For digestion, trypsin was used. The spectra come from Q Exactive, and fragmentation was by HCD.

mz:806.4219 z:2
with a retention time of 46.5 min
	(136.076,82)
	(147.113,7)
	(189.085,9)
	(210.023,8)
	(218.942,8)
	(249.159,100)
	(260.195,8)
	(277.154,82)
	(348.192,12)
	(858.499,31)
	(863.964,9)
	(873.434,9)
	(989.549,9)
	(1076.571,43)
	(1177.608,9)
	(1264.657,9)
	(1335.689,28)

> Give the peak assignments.
147.11: y1+, 260.20: y2+, 858.50: y8+, 989.55: y9+, 1076.57: y10+, 1177.61: y11+, 1264.66: y12+, 1335.69: y13+, 277.15: b2+, 348.19: b3+, 249.16: a2+, 189.09: internal ST, 136.08: imm Y

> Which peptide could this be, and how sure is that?
YLASTSMGNTINVLK, 99%

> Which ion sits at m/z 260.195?
The ion y2+ gives the peak at m/z 260.195; it corresponds to the last 2 residues (LK), charge 1+.